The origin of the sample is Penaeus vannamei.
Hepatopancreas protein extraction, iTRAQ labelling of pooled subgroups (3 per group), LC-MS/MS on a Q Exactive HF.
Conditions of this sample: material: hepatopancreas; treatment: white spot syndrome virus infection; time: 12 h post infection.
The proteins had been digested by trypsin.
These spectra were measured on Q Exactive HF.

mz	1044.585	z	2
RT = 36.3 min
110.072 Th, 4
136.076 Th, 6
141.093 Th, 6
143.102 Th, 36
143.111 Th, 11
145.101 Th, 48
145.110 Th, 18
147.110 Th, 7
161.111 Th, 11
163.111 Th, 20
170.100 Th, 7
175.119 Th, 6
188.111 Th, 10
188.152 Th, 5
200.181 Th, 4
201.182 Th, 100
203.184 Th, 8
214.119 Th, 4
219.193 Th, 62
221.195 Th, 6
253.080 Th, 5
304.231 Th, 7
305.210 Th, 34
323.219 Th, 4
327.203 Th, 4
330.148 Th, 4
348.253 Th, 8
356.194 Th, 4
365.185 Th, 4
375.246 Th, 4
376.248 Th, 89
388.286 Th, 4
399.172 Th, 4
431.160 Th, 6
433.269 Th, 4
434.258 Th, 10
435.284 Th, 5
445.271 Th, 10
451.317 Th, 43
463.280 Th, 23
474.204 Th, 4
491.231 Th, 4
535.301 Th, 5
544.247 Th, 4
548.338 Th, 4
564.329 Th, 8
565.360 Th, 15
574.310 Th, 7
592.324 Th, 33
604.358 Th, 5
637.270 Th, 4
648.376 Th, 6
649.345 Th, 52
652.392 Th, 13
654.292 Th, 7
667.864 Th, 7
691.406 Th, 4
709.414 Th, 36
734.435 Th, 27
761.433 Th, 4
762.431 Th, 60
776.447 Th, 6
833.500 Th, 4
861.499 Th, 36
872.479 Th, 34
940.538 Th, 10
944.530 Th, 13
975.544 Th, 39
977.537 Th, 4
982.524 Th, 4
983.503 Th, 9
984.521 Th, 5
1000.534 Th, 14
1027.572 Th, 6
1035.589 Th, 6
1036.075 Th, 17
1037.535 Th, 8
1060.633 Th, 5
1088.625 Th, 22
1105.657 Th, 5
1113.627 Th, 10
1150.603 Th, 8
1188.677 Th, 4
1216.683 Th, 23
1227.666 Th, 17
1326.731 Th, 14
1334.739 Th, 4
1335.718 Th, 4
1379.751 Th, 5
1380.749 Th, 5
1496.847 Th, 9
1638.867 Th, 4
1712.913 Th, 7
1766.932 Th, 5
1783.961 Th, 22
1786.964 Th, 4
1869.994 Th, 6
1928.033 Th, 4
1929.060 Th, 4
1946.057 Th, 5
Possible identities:
  [+304.2054]-ASEGIVNLQYGSNK[+304.2054] (0.99)
Modifications: an iTRAQ 8-plex tag on the N-terminus and an iTRAQ 8-plex tag on K14 | Molecular formula: C77[13C]14H150N24[15N]2O29 | Theoretical neutral mass: 2087.1472 Da | Matched intensity: 56% | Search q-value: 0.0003 | Protein's organism: Penaeus vannamei | Measured neutral mass: 2087.155 Da | Stretches of unproven order: none
Peak assignments: y1+ 451.317, y2+ 565.360, y3+ 652.392, y4+ 709.414, y5+ 872.479, y6+ 1000.534, y7+ 1113.627, y8+ 1227.666, y9+ 1326.731, y11+ 1496.847, y13+ 1712.913, b1+ 376.248, b2+ 463.280, b3+ 592.324, b4+ 649.345, b5+ 762.431, b6+ 861.499, b7+ 975.544, b8+ 1088.625, b9+ 1216.683, b10+ 1379.751, y2-NH3+ 548.338, y4-H2O+ 691.406, y6-H2O+ 982.524, y6-NH3+ 983.503, b2-H2O+ 445.271, b3-H2O+ 574.310, a1+ 348.253, a2+ 435.284, a3+ 564.329, a5+ 734.435, a6+ 833.500, a8+ 1060.633, precursor-NH3++ 1036.075, VN internal 214.119, IVN internal 327.203, NLQ internal 356.194, immonium Y 136.076, intact tag 305.210, b10+ 13C 1380.749